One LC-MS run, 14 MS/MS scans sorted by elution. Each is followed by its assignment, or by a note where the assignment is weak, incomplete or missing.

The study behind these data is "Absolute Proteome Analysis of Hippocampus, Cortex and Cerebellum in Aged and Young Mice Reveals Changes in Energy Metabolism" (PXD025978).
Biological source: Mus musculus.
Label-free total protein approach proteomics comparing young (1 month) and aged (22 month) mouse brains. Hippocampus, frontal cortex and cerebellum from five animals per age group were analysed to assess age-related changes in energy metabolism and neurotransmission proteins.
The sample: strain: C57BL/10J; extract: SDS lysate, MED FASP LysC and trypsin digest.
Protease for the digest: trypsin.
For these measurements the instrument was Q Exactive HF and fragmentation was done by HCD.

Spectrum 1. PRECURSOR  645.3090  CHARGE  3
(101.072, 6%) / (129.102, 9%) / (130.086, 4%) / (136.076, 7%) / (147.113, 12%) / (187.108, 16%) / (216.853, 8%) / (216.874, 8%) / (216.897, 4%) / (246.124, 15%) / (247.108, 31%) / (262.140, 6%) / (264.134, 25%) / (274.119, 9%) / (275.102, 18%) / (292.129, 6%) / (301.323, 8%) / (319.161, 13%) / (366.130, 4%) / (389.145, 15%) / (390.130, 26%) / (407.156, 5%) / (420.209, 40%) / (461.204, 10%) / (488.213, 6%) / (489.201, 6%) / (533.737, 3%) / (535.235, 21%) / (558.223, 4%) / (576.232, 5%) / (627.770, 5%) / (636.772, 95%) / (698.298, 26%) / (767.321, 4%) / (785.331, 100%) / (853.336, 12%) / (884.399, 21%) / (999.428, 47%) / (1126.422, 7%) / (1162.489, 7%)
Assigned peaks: 147.113 -> y1 +K; 533.737 -> y10++; 129.102 -> y1-H2O; 130.086 -> y1-NH3
Leading candidate: KPDREEIPMSNMGSNTK 60%
Apparently also in the isolation window: QYDVSYDTGDK [z=2] - 262.140 -> y2; 292.129 -> b2; 319.161 -> y3; 407.156 -> b3; 420.209 -> y4; 535.235 -> y5; 698.298 -> y6; 785.331 -> y7; 884.399 -> y8; 999.428 -> y9; 1162.489 -> y10

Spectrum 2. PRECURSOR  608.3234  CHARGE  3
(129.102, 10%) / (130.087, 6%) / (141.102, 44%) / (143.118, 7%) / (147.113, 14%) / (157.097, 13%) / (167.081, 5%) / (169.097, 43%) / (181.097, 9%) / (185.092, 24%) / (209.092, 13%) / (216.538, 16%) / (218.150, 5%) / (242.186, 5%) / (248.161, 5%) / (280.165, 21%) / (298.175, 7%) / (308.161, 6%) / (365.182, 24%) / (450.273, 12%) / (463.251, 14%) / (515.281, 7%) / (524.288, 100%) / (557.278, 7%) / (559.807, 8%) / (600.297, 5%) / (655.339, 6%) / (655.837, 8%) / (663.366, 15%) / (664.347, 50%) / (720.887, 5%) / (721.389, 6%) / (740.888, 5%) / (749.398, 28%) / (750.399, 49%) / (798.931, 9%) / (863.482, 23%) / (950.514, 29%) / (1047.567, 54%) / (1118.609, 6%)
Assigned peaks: 147.113 -> y1 +K; 218.150 -> y2 +A; 557.278 -> y9++; 664.347 -> y11++ +LT; 720.887 -> y12++ +I; 749.398 -> y13++ +G; 798.931 -> y14++ +V; 129.102 -> y1-H2O; 130.087 -> y1-NH3; 655.339 -> y11-H2O++; 655.837 -> y11-NH3++; 740.888 -> y13-NH3++; 209.092 -> b2-H2O; 308.161 -> b3-H2O; 365.182 -> b4-H2O; 298.175 -> a3; 721.389 -> y12++ iso1
Leading candidate: EPVGILTSNHRNTWAK 90%

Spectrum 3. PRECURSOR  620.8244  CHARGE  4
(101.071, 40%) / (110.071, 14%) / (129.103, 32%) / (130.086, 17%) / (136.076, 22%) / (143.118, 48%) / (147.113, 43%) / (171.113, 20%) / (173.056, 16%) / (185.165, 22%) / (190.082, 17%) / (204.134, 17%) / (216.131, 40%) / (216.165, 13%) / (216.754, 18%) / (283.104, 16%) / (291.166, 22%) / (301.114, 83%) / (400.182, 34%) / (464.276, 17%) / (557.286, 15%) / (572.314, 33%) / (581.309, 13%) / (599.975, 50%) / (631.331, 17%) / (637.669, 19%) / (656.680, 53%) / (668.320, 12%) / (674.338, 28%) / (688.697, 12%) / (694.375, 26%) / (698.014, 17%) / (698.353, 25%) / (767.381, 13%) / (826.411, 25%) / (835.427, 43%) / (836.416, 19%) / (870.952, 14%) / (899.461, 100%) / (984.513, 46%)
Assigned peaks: 147.113 -> y1 +K; 835.427 -> y15++; 870.952 -> y16++ +A; 899.461 -> y17++ +G; 599.975 -> y17+++; 637.669 -> y18+++ +I; 984.513 -> y19++ +G; 656.680 -> y19+++; 694.375 -> y20+++ +I; 173.056 -> b2 +DG; 301.114 -> b3 +Q; 400.182 -> b4 +V; 129.103 -> y1-H2O; 130.086 -> y1-NH3; 283.104 -> b3-H2O; 143.118 -> internal IG-CO; 171.113 -> internal IG; 101.071 -> imm(Q); 110.071 -> imm(H)
Leading candidate: DGQVIGIGAGQQSRIHCTRLAGDK 90%

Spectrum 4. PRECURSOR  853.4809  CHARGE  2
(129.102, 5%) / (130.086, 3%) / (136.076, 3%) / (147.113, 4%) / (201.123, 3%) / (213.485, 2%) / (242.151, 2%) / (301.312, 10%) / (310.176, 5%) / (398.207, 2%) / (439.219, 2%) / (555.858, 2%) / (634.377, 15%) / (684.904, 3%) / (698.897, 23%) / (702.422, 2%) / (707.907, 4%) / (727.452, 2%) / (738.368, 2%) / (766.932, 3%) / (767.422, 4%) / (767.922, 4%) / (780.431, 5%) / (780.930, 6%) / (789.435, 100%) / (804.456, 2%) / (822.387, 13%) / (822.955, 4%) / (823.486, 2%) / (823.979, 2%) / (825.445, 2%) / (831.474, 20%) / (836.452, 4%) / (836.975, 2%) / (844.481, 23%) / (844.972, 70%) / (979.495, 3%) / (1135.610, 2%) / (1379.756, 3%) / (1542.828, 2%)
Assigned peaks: 147.113 -> y1 +K; 310.176 -> y2 +Y; 439.219 -> y3 +E; 738.368 -> y6 +GIE; 1135.610 -> y9 +RIQ; 727.452 -> b6; 634.377 -> b11++; 698.897 -> b12++ +E; 780.431 -> b13++ +Y; 129.102 -> y1-H2O; 130.086 -> y1-NH3; 1379.756 -> b12-NH3; 1542.828 -> b13-NH3; 844.481 -> parent-H2O++; 844.972 -> parent-NH3++; 201.123 -> internal SL; 242.151 -> internal IQ; 136.076 -> imm(Y); 780.930 -> b13++ iso1
Leading candidate: TSLIRRIQGIEEYK 90%

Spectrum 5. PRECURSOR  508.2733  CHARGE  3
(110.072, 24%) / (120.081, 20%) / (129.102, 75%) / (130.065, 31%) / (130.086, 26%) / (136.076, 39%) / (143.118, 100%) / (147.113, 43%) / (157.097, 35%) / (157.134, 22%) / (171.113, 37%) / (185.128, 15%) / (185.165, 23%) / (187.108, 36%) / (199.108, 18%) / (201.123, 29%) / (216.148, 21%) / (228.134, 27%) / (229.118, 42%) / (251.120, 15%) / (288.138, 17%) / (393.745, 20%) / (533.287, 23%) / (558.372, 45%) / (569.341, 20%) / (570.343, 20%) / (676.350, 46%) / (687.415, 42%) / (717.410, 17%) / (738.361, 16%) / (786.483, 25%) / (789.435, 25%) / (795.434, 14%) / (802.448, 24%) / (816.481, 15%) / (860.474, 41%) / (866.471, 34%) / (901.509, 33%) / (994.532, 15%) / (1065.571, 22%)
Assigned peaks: 147.113 -> y1 +K; 795.434 -> y6; 866.471 -> y7 +A; 994.532 -> y8 +Q; 1065.571 -> y9 +A; 533.287 -> y9++; 171.113 -> b2 +GL; 129.102 -> y1-H2O; 130.086 -> y1-NH3; 143.118 -> a2; 288.138 -> internal LCA; 136.076 -> imm(Y)
Leading candidate: GLCAIAQAESLRYK 90%

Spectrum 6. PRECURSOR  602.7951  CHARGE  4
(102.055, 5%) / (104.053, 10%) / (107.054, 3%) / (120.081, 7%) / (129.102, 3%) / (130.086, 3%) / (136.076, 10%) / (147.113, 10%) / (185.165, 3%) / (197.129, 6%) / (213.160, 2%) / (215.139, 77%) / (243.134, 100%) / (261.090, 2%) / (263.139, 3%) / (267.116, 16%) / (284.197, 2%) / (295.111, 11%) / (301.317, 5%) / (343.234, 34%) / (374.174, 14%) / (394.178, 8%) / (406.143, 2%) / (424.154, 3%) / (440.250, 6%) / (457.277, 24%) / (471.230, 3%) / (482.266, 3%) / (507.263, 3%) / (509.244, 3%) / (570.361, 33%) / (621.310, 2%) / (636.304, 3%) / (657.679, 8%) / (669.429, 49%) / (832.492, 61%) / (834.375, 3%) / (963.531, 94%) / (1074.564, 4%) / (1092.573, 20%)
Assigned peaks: 147.113 -> y1 +K; 471.230 -> b4; 834.375 -> b7 +FTD; 129.102 -> y1-H2O; 130.086 -> y1-NH3; 102.055 -> imm(E); 120.081 -> imm(F); 136.076 -> imm(Y)
Leading candidate: RGQEFTDYINASFIDGYRQK 60%
Apparently also in the isolation window: LEMYVLNPVK [z=2] - 243.134 -> b2; 343.234 -> y3; 374.174 -> b3; 457.277 -> y4; 570.361 -> y5; 636.304 -> b5; 669.429 -> y6; 832.492 -> y7; 963.531 -> y8; 1092.573 -> y9

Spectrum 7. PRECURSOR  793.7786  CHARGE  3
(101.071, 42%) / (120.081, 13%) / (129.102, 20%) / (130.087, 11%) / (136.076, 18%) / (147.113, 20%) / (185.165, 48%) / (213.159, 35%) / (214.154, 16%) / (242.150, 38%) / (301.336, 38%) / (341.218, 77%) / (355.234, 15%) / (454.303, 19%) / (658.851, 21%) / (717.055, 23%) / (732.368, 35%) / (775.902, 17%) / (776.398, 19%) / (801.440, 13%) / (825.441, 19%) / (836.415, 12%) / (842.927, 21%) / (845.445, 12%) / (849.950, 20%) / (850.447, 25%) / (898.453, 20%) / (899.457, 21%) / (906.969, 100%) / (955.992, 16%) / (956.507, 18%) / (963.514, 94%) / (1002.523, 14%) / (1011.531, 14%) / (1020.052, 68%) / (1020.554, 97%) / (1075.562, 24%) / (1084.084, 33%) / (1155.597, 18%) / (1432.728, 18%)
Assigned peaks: 147.113 -> y1 +K; 849.950 -> y15++; 906.969 -> y16++ +N; 963.514 -> y17++ +I; 1020.052 -> y18++ +L; 1084.084 -> y19++ +Q; 213.159 -> b2 +VL; 341.218 -> b3 +Q; 454.303 -> b4 +L; 129.102 -> y1-H2O; 130.087 -> y1-NH3; 898.453 -> y16-NH3++; 1075.562 -> y19-NH3++; 185.165 -> a2; 214.154 -> internal LQ-CO; 242.150 -> internal LQ; 355.234 -> internal LQL; 101.071 -> imm(Q); 120.081 -> imm(F); 136.076 -> imm(Y); 850.447 -> y15++ iso1; 1020.554 -> y18++ iso1
Leading candidate: VLQLINDNTATALSYGVFRRK 90%

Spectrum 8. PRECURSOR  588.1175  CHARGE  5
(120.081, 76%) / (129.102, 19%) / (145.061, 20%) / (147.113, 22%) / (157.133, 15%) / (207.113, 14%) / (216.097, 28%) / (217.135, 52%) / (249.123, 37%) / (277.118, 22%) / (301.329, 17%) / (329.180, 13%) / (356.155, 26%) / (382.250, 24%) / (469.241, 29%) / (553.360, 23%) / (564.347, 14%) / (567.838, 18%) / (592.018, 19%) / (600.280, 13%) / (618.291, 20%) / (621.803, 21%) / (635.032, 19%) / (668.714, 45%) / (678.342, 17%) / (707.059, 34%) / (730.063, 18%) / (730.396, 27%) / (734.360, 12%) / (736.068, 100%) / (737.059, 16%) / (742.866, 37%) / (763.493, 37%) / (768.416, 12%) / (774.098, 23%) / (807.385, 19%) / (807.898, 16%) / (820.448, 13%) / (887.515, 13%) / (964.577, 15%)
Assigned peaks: 147.113 -> y1 +K; 553.360 -> y4 +HRL; 763.493 -> y6 +PL; 382.250 -> y6++; 567.838 -> y10++; 592.018 -> y15+++; 635.032 -> y16+++ +E; 668.714 -> y17+++ +T; 707.059 -> y18+++ +D; 736.068 -> y19+++ +S; 145.061 -> b2 +SG; 216.097 -> b3 +A; 329.180 -> b4 +I; 618.291 -> b7 +MSA; 129.102 -> y1-H2O; 600.280 -> b7-H2O
Leading candidate: SGAIMSALSDTEIQREIGISNPLHRLK 99%

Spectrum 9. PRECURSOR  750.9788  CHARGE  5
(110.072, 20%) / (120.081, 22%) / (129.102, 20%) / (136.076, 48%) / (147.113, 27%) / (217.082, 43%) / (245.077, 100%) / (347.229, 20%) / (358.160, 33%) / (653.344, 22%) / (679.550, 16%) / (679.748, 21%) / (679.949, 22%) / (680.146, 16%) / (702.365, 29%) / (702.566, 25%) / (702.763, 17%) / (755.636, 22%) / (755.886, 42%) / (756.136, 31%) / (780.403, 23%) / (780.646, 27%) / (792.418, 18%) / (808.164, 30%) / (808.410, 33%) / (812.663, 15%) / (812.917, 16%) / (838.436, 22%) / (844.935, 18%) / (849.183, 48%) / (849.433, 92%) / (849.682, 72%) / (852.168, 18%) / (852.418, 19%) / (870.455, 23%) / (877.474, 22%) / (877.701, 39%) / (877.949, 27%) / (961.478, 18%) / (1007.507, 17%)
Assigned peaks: 147.113 -> y1 +K; 347.229 -> y3 +LS; 792.418 -> y21+++; 870.455 -> y23+++ +PH; 961.478 -> y25+++ +WS; 679.550 -> y29^5; 245.077 -> b2 +DE; 358.160 -> b3 +I; 129.102 -> y1-H2O; 217.082 -> a2; 110.072 -> imm(H); 120.081 -> imm(F); 679.748 -> y29^5 iso1; 679.949 -> y29^5 iso2; 680.146 -> y29^5 iso3
Leading candidate: DEIFQVHWSPHNETILASSGTDRRLNVWDLSK 90%

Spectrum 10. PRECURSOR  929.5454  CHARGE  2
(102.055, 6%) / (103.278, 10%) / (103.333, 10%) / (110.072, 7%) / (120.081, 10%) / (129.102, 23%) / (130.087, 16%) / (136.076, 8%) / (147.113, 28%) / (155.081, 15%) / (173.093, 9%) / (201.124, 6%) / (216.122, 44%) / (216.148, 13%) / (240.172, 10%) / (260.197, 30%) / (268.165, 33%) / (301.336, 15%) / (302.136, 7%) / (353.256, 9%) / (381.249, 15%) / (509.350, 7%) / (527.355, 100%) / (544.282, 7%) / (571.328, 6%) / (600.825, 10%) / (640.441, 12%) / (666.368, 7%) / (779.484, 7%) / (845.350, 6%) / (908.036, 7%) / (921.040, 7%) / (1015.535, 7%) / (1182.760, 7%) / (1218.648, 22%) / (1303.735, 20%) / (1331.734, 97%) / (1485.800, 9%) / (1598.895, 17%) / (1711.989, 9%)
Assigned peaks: 147.113 -> y1 +K; 260.197 -> y2 +L; 527.355 -> y5 +PGL; 640.441 -> y6 +L; 1182.760 -> y11; 173.093 -> b2 +TA; 302.136 -> b3 +E; 1218.648 -> b11; 1331.734 -> b12 +L; 666.368 -> b12++; 1485.800 -> b14 +PG; 1598.895 -> b15 +L; 1711.989 -> b16 +L; 129.102 -> y1-H2O; 130.087 -> y1-NH3; 155.081 -> b2-H2O; 544.282 -> b10-H2O++; 600.825 -> b11-H2O++; 1303.735 -> a12; 921.040 -> parent-NH3++; 268.165 -> internal LPG; 381.249 -> internal LLPG; 102.055 -> imm(E); 120.081 -> imm(F)
Leading candidate: TAEFQVARTTLLPGLLK 99%

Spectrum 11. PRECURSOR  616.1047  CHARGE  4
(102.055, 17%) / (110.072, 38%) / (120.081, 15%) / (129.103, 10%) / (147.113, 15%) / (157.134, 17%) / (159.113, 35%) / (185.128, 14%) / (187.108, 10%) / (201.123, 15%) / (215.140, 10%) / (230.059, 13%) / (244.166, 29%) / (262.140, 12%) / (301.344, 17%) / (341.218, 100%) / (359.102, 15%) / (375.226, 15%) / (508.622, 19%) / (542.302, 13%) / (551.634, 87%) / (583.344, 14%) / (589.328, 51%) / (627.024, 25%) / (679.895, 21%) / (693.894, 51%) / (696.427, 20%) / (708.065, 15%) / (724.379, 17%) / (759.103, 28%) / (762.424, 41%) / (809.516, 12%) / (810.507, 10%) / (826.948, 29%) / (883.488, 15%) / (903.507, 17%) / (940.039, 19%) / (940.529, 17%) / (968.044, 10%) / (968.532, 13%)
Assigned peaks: 147.113 -> y1 +K; 244.166 -> y2 +P; 341.218 -> y3 +P; 583.344 -> y5 +LE; 696.427 -> y6 +L; 809.516 -> y7 +L; 759.103 -> y20+++; 187.108 -> b2 +SV; 693.894 -> b13++; 762.424 -> b14++ +H; 508.622 -> b14+++; 826.948 -> b15++ +E; 551.634 -> b15+++; 883.488 -> b16++ +L; 589.328 -> b16+++; 940.039 -> b17++ +L; 627.024 -> b17+++; 129.103 -> y1-H2O; 159.113 -> a2; 157.134 -> internal AI-CO; 185.128 -> internal AI; 102.055 -> imm(E); 110.072 -> imm(H); 120.081 -> imm(F)
Leading candidate: SVLEAIRGRLGSFHELLLEPPK 90%

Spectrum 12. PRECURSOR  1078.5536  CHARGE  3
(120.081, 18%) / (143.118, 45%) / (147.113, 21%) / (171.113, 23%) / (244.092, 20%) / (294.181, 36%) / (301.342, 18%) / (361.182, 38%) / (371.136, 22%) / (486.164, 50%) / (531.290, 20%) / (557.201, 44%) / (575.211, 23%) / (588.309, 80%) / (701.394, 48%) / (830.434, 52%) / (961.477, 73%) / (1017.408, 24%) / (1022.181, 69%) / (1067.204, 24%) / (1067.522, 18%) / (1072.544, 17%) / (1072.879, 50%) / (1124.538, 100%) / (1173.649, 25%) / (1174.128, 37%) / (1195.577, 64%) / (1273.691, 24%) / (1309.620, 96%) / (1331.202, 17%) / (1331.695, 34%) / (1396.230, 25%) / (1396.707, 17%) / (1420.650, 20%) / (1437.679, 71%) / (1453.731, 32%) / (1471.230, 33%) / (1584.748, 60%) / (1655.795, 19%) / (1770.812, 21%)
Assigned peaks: 147.113 -> y1 +K; 294.181 -> y2 +F; 1273.691 -> y22++; 1331.202 -> y23++ +D; 171.113 -> b2 +GL; 143.118 -> a2; 1072.544 -> parent-H2O+++; 1072.879 -> parent-NH3+++; 120.081 -> imm(F); 1331.695 -> y23++ iso1
Leading candidate: GLGTDEDSILNLLTSRSNAQRQEIAQEFK 60%

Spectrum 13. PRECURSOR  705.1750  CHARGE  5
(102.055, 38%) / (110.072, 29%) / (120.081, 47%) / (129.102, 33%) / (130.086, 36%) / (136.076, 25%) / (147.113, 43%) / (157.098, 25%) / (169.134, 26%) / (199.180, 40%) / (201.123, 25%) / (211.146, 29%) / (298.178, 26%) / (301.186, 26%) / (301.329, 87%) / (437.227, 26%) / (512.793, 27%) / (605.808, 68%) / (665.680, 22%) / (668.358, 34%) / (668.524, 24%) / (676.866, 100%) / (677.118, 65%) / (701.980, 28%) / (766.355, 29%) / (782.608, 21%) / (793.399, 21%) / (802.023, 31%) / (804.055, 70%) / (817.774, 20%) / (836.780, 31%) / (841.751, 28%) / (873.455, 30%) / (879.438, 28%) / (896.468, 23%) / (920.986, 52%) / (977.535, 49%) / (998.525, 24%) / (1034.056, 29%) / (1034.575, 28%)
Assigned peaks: 147.113 -> y1 +K; 301.186 -> y3 +PG; 873.455 -> y9; 437.227 -> y9++; 920.986 -> b18++; 977.535 -> b19++ +L; 1034.056 -> b20++ +I; 129.102 -> y1-H2O; 130.086 -> y1-NH3; 102.055 -> imm(E); 120.081 -> imm(F)
Leading candidate: IANDIRFLGSGPRSGLGELILPENEPGSSIMPGK 60%

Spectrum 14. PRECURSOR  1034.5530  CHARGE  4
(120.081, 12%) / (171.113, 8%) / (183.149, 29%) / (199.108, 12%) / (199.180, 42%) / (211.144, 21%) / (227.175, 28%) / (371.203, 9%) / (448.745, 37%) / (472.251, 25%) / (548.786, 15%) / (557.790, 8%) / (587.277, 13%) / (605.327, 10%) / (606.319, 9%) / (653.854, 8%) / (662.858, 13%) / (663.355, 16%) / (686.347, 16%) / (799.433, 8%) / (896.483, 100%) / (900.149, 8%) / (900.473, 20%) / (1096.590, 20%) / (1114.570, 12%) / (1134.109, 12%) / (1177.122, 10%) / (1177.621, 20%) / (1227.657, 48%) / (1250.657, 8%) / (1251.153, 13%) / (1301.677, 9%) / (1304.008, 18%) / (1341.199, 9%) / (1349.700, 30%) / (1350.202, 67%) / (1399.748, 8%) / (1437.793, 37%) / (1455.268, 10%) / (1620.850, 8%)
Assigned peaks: 371.203 -> y3 +HSK; 472.251 -> y4 +T; 587.277 -> y5 +D; 686.347 -> y6 +V; 799.433 -> y7 +L; 896.483 -> y8 +P; 448.745 -> y8++; 1096.590 -> y10 +SL; 1177.122 -> y21++; 1250.657 -> y22++ +F; 1349.700 -> y24++ +PT; 227.175 -> b2 +LL; 1114.570 -> b10; 557.790 -> b10++; 1227.657 -> b11 +L; 662.858 -> b12++ +P; 1437.793 -> b13 +L; 1341.199 -> y24-NH3++; 548.786 -> b10-H2O++; 605.327 -> b11-H2O++; 653.854 -> b12-H2O++; 199.180 -> a2; 171.113 -> internal PT-CO; 183.149 -> internal LP-CO; 199.108 -> internal PT; 211.144 -> internal LP; 120.081 -> imm(F); 663.355 -> b12++ iso1; 1177.621 -> y21++ iso1; 1251.153 -> y22++ iso1; 1350.202 -> y24++ iso1
Leading candidate: LLEGEESRISLPLPTFSSLNLRETNLESLPLVDTHSK 90%